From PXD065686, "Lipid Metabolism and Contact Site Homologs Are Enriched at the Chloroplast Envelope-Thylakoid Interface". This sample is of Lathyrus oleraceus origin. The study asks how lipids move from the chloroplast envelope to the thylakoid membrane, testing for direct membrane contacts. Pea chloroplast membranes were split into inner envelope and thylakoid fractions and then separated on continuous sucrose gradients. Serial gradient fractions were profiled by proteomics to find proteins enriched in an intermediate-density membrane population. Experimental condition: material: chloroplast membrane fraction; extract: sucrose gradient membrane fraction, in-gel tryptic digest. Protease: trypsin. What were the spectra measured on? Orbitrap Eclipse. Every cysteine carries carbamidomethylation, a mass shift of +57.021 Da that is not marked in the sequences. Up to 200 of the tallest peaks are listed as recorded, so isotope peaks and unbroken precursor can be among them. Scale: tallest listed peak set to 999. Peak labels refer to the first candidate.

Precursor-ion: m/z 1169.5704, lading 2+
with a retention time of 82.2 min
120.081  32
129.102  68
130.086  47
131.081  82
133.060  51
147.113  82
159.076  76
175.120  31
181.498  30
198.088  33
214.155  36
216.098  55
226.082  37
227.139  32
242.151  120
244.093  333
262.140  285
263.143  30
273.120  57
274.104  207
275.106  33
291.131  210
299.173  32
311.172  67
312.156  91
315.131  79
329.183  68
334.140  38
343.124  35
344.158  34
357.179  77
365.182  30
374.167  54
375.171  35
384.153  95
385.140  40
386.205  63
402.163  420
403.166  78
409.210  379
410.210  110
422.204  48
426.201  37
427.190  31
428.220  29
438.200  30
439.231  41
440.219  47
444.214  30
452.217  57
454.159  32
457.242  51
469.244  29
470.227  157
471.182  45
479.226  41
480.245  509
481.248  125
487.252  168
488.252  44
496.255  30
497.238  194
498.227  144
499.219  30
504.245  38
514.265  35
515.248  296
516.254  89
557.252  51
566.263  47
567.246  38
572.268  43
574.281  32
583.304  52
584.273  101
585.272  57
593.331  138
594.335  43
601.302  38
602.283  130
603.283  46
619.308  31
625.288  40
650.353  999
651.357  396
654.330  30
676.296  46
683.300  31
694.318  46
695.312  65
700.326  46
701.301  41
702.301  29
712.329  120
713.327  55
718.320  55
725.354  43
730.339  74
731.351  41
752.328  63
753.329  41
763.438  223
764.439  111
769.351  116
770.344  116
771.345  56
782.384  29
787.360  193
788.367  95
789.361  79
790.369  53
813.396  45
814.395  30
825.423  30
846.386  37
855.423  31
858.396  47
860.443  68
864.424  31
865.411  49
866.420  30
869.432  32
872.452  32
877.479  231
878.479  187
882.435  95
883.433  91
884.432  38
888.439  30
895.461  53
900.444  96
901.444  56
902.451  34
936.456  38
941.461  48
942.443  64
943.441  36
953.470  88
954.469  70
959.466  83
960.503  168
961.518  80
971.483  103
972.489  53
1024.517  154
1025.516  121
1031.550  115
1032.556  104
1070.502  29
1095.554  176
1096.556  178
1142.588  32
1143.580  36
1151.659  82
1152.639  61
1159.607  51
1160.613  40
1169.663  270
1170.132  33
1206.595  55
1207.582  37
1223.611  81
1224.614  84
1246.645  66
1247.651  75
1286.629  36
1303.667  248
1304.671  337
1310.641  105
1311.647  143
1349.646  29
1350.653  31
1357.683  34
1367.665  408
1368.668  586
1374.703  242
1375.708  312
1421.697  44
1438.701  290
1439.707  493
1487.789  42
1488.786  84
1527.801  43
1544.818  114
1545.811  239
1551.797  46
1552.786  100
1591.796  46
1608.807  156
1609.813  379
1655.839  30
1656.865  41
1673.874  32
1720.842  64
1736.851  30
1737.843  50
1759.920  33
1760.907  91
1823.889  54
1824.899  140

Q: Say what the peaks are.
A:
- y6+, 650.353
- y13+ isotope, 1368.668
- y4+, 480.245
- y14+ isotope, 1439.707
- b4+, 402.163
- y13+, 1367.665
- y6+ isotope, 651.357
- y3+, 409.210
- y13-CH4SO+ isotope, 1304.671
- int. DQ, 244.093
- y14-CH4SO+ isotope, 1375.708
- b5+, 515.248
- y14+, 1438.701
- y2+, 262.140
- y13-CH4SO+, 1303.667
- y14-CH4SO+, 1374.703
- y8+, 877.479
- y7+, 763.438
- b3+, 274.104
- b5-H2O+, 497.238
- b8+, 787.360
- y8+ isotope, 878.479
- y10+ isotope, 1096.556
- y10+, 1095.554
- a5+, 487.252
- y16+, 1608.807
- y9+, 1024.517
- y12+ isotope, 1311.647
- y5+, 593.331
- b6+, 602.283
- y4+ isotope, 481.248
- y9+ isotope, 1025.516
- b7-H2O+, 712.329
- int. QL, 242.151
- b8-H2O+, 769.351
- y10-CH4SO+, 1031.550
- y16-CH4SO+, 1544.818
- y7+ isotope, 764.439
- y3+ isotope, 410.210
- y12+, 1310.641
- y10-CH4SO+ isotope, 1032.556
- b10+, 971.483
- b6-H2O+, 584.273
- b9+, 900.444
- b8+ isotope, 788.367
- b9-H2O+, 882.435
- b4-H2O+, 384.153
- b9-H2O+ isotope, 883.433
- b5+ isotope, 516.254
- b10-H2O+, 953.470
- y11+ isotope, 1224.614
- a2+, 131.081
- y1+, 147.113
- y11+, 1223.611
- int. ADQ, 315.131
- b4+ isotope, 403.166
- int. DQL, 357.179
- b2+, 159.076
- y12-CH4SO+ isotope, 1247.651
- b7+, 730.339
- b10-H2O+ isotope, 954.469
- y1-H2O+, 129.102
- int. QLS, 329.183
- int. QLS-H2O, 311.172
- y12-CH4SO+, 1246.645
- int. LSQG, 386.205
- int. SQG, 273.120
- b6-H2O+ isotope, 585.272
- b9+ isotope, 901.444
- b7-H2O+ isotope, 713.327
- int. SQ, 216.098
- y11-NH3+, 1206.595
- a4+, 374.167
- y18+, 1823.889
- b10+ isotope, 972.489
- int. QLSQ, 457.242
- y11-CH4SO+, 1159.607
- y1-NH3+, 130.086
- b6+ isotope, 603.283
- y16-NH3+, 1591.796
- y15+, 1551.797
- a5+ isotope, 488.252
- y5+ isotope, 594.335
- y15-CH4SO+, 1487.789
- y11-CH4SO+ isotope, 1160.613
- b4-NH3+, 385.140
- b9-H2O+ 2nd isotope, 884.432
- int. AFD, 334.140
- int. QL-CO, 214.155
- int. M[+15.9949]NI, 375.171
- b9+ 2nd isotope, 902.451
- int. AGSQ, 344.158
- b3+ isotope, 275.106
- int. SQ-H2O, 198.088
- a9+, 872.452
- a6+, 574.281
- imm. F, 120.081
- int. QGL, 299.173
- y13-H2O+ isotope, 1350.653
- y2+ isotope, 263.143
- int. DQLS, 444.214
- y13-H2O+, 1349.646

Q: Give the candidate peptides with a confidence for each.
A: SADQLSQGLAGSQAM[+15.9949]NIGLAFDK
P(correct): 99%

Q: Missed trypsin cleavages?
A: Missed sites: 0.

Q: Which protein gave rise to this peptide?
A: Uncharacterized protein (KIW84_025146, A0A9D4YID1, Pisum sativum), residues 163 to 185.

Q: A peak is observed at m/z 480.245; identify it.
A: That peak, m/z 480.245, is y4+: the last 4 residues (AFDK), charge 1+.

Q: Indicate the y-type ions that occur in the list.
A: y1, y2, y3, y4, y5, y6, y7, y8, y9, y10, y11, y12, y13, y14, y15, y16 and y18.